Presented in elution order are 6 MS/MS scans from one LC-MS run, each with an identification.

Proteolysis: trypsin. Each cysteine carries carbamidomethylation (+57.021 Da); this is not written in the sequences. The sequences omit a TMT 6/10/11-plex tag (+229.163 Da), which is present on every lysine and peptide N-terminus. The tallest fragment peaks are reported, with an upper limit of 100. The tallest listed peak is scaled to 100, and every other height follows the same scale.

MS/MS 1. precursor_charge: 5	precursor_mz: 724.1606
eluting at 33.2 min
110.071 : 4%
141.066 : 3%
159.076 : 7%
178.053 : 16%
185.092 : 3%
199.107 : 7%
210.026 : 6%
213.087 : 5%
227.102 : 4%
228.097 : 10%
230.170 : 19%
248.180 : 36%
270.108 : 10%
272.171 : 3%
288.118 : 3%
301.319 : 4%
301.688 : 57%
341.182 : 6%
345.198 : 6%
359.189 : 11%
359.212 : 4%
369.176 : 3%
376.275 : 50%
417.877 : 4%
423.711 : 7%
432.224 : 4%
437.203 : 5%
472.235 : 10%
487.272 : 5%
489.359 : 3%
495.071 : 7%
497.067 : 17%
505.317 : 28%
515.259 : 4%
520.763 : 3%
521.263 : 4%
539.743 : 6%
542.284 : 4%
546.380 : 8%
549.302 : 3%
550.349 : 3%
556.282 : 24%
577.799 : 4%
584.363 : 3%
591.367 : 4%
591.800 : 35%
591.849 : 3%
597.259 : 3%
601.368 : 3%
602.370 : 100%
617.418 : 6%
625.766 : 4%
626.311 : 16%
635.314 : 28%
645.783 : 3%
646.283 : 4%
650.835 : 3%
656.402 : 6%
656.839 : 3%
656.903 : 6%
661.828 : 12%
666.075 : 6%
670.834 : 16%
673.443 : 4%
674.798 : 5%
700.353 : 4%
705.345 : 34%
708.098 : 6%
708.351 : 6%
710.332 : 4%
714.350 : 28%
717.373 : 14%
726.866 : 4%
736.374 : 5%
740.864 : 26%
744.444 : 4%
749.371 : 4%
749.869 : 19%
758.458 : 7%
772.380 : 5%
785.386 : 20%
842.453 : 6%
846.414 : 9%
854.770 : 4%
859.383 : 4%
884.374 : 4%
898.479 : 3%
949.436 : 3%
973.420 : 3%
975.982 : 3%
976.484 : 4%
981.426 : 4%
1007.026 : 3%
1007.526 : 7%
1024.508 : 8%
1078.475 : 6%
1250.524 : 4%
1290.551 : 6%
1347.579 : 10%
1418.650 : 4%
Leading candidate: RSEDEPPAASASAAPPPQRDEEEPDGVPEK - 99%
Labelled peaks: 376.275 (y1) | 505.317 (y2) | 602.370 (y3) | 301.688 (y3++) | 758.458 (y5) | 975.982 (y15++) | 1024.508 (y16++) | 717.373 (b4) | 359.189 (b4++) | 846.414 (b5) | 423.711 (b5++) | 472.235 (b6++) | 520.763 (b7++) | 556.282 (b8++) | 591.800 (b9++) | 635.314 (b10++) | 670.834 (b11++) | 714.350 (b12++) | 749.869 (b13++) | 785.386 (b14++) | 584.363 (y3-H2O) | 626.311 (b10-H2O++) | 661.828 (b11-H2O++) | 705.345 (b12-H2O++) | 740.864 (b13-H2O++) | 141.066 (internal AS-H2O) | 159.076 (internal AS) | 185.092 (internal PD-CO) | 199.107 (internal EP-CO) | 213.087 (internal PD) | 227.102 (internal EP) | 270.108 (internal PDG) | 369.176 (internal PDGV) | 230.170 (whole tag) | 521.263 (b7++ iso1) | 976.484 (y15++ iso1)

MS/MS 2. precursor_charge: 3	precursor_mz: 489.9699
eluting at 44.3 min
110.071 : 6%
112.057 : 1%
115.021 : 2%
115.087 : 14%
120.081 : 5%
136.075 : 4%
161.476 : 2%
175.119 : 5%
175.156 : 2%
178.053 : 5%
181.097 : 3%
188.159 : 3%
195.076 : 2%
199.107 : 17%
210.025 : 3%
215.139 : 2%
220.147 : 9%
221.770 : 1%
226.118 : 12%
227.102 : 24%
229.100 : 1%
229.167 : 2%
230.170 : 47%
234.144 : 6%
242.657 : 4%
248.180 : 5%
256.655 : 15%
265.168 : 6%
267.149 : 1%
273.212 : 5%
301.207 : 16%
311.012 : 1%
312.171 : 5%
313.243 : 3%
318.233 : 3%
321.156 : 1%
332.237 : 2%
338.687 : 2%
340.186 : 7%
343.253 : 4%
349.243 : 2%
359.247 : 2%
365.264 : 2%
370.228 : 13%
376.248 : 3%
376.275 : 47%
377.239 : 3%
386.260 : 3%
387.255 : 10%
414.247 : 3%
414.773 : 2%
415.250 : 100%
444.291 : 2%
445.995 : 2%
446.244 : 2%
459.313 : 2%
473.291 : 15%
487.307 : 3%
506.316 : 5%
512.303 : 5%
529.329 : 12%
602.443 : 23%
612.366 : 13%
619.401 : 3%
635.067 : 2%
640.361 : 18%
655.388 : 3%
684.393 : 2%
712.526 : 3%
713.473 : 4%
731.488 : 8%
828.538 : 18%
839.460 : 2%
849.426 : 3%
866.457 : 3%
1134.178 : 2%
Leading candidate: ANPQPELLK - 99%
Labelled peaks: 376.275 (y1) | 602.443 (y3) | 731.488 (y4) | 828.538 (y5) | 414.773 (y5++) | 301.207 (b1) | 415.250 (b2) | 512.303 (b3) | 640.361 (b4) | 866.457 (b6) | 359.247 (y1-NH3) | 713.473 (y4-H2O) | 849.426 (b6-NH3) | 273.212 (a1) | 387.255 (a2) | 612.366 (a4) | 199.107 (internal PE-CO) | 226.118 (internal PQ) | 227.102 (internal PE) | 340.186 (internal PEL) | 230.170 (whole tag)

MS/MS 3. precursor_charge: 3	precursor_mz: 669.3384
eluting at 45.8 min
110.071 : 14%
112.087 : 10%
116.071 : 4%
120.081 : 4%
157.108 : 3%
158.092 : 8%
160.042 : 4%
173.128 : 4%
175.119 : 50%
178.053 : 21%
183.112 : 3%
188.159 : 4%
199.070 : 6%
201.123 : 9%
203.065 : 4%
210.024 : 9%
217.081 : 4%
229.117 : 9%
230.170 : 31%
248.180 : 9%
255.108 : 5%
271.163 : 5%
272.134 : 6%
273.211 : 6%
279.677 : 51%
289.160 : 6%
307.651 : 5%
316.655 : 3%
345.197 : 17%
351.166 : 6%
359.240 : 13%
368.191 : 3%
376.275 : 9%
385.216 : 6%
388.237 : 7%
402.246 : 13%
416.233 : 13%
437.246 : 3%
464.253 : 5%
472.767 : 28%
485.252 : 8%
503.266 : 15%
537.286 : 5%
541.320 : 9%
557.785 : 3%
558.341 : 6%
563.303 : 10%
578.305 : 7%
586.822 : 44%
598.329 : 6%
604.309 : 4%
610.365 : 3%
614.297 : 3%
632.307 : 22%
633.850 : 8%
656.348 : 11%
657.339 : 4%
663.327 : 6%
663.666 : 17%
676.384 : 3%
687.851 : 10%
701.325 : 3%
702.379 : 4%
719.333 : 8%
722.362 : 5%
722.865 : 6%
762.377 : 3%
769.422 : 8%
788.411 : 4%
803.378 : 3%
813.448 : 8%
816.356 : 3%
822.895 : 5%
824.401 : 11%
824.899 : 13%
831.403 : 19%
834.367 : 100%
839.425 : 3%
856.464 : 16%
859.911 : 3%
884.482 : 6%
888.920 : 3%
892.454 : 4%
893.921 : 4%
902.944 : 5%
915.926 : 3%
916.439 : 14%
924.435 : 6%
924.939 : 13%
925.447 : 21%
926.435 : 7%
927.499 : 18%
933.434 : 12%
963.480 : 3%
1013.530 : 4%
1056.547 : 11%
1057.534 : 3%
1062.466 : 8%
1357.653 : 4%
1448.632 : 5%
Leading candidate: DASESDVEASLDRLNR - 99%
Labelled peaks: 175.119 (y1) | 289.160 (y2) | 402.246 (y3) | 558.341 (y4) | 279.677 (y4++) | 437.246 (y7++) | 472.767 (y8++) | 537.286 (y9++) | 586.822 (y10++) | 687.851 (y12++) | 831.403 (y15++) | 345.197 (b1) | 416.233 (b2) | 503.266 (b3) | 632.307 (b4) | 719.333 (b5) | 834.367 (b6) | 933.434 (b7) | 1062.466 (b8) | 1448.632 (b12) | 916.439 (b15++) | 157.108 (y1-H2O) | 158.092 (y1-NH3) | 272.134 (y2-NH3) | 385.216 (y3-NH3) | 541.320 (y4-NH3) | 271.163 (y4-NH3++) | 656.348 (y5-NH3) | 769.422 (y6-NH3) | 856.464 (y7-NH3) | 927.499 (y8-NH3) | 464.253 (y8-NH3++) | 1056.547 (y9-NH3) | 578.305 (y10-NH3++) | 1357.653 (y12-NH3) | 822.895 (y15-NH3++) | 485.252 (b3-H2O) | 614.297 (b4-H2O) | 701.325 (b5-H2O) | 816.356 (b6-H2O) | 388.237 (a2) | 604.309 (a4) | 663.327 (p-H2O+++) | 663.666 (p-NH3+++) | 173.128 (internal SL-CO) | 183.112 (internal SL-H2O) | 199.070 (internal SE-H2O) | 201.123 (internal SL) | 203.065 (internal SD) | 217.081 (internal SE) | 229.117 (internal VE) | 112.087 (immonium R-NH3) | 230.170 (whole tag)

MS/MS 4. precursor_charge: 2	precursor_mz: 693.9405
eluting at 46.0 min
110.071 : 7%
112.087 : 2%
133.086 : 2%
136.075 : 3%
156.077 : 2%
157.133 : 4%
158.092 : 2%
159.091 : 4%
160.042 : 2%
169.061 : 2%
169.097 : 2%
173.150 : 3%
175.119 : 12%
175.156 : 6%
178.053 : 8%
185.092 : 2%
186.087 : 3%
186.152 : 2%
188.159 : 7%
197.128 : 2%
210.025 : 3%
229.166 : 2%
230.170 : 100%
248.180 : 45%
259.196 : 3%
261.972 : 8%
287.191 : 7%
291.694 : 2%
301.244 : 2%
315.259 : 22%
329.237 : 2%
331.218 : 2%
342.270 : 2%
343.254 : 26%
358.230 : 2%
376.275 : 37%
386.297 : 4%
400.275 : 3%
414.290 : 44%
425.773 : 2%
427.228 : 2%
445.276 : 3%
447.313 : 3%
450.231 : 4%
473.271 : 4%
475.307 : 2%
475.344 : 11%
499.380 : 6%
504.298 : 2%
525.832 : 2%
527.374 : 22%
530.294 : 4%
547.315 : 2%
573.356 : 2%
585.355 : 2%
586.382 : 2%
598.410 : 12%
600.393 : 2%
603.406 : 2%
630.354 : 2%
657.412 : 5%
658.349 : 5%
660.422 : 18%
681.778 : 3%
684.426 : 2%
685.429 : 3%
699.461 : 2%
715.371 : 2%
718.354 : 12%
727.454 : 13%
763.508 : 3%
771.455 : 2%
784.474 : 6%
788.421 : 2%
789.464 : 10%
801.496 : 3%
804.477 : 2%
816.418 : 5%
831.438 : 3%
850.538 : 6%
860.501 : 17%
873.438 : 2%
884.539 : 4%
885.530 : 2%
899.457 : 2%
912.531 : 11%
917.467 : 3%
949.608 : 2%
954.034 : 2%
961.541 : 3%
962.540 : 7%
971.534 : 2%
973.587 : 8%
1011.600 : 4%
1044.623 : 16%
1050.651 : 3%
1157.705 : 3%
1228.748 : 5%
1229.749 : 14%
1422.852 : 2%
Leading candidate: IAIAEGQVK - 99%
Labelled peaks: 376.275 (y1) | 475.344 (y2) | 603.406 (y3) | 660.422 (y4) | 789.464 (y5) | 860.501 (y6) | 973.587 (y7) | 1044.623 (y8) | 343.254 (b1) | 414.290 (b2) | 527.374 (b3) | 598.410 (b4) | 727.454 (b5) | 784.474 (b6) | 912.531 (b7) | 1011.600 (b8) | 771.455 (y5-H2O) | 315.259 (a1) | 386.297 (a2) | 499.380 (a3) | 699.461 (a5) | 884.539 (a7) | 685.429 (p-NH3++) | 158.092 (internal GQ-CO) | 186.087 (internal GQ) | 230.170 (whole tag)

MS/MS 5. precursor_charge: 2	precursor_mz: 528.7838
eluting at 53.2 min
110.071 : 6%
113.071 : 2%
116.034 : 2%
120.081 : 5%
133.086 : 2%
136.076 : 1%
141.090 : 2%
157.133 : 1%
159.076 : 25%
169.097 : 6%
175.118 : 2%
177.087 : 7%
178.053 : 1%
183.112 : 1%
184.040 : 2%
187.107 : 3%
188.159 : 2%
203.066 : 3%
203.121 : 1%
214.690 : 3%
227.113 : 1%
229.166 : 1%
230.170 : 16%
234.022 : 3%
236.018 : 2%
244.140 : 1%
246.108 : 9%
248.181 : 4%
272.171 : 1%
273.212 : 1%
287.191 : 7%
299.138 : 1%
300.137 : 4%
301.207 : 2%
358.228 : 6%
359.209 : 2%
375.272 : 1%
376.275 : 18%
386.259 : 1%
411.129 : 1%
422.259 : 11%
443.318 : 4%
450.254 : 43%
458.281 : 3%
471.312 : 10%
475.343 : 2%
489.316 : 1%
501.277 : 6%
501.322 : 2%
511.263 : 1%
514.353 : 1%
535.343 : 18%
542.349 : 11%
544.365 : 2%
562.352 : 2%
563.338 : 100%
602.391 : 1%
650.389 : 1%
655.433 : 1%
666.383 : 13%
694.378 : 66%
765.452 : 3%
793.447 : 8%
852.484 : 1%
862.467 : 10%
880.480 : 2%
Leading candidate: GYLMVSAS - 98%
Labelled peaks: 177.087 (y2) | 287.191 (b1) | 450.254 (b2) | 563.338 (b3) | 694.378 (b4) | 793.447 (b5) | 880.480 (b6) | 159.076 (y2-H2O) | 246.108 (y3-H2O) | 862.467 (b6-H2O) | 422.259 (a2) | 535.343 (a3) | 666.383 (a4) | 765.452 (a5) | 852.484 (a6) | 169.097 (internal VS-H2O) | 187.107 (internal VS) | 136.076 (immonium Y) | 230.170 (whole tag)

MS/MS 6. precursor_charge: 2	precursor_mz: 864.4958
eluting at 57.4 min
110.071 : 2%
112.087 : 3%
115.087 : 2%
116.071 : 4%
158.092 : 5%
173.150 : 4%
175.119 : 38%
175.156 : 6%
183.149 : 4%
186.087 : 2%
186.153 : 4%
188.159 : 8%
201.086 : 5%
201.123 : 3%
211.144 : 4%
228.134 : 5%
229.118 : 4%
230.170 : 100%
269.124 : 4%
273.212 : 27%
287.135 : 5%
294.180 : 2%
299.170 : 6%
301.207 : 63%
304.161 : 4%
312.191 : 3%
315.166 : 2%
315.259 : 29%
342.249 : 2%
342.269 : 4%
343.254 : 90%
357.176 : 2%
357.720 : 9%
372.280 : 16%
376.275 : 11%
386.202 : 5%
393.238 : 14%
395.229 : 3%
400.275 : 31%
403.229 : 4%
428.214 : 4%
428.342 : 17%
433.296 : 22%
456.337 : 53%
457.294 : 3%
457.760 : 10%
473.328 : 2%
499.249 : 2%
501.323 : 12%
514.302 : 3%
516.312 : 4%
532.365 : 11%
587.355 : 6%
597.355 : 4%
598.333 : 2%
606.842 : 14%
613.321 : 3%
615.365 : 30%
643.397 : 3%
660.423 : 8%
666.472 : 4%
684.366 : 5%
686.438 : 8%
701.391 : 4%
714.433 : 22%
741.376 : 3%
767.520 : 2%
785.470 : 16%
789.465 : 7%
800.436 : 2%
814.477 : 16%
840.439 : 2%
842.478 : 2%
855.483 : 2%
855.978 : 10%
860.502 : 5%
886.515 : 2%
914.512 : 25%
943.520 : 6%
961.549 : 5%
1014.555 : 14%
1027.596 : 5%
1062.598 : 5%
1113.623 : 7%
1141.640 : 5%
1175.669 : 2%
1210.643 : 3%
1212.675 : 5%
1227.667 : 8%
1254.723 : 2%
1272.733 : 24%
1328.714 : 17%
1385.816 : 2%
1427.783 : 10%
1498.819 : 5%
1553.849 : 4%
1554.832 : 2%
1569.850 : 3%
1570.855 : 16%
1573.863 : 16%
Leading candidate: AVTNVAELNALVER - 99%
Labelled peaks: 175.119 (y1) | 304.161 (y2) | 403.229 (y3) | 516.312 (y4) | 587.355 (y5) | 701.391 (y6) | 814.477 (y7) | 943.520 (y8) | 1014.555 (y9) | 1113.623 (y10) | 1227.667 (y11) | 1328.714 (y12) | 1427.783 (y13) | 301.207 (b1) | 400.275 (b2) | 501.323 (b3) | 615.365 (b4) | 714.433 (b5) | 785.470 (b6) | 914.512 (b7) | 1027.596 (b8) | 1141.640 (b9) | 1212.675 (b10) | 158.092 (y1-NH3) | 287.135 (y2-NH3) | 386.202 (y3-NH3) | 684.366 (y6-NH3) | 1210.643 (y11-NH3) | 597.355 (b4-H2O) | 598.333 (b4-NH3) | 273.212 (a1) | 372.280 (a2) | 473.328 (a3) | 686.438 (a5) | 886.515 (a7) | 855.483 (p-H2O++) | 855.978 (p-NH3++) | 186.087 (internal NA) | 201.086 (internal AE) | 201.123 (internal VT) | 228.134 (internal LN) | 229.118 (internal VE) | 299.170 (internal LNA) | 315.166 (internal VTN) | 357.176 (internal ELN) | 428.214 (internal AELN) | 112.087 (immonium R-NH3) | 230.170 (whole tag)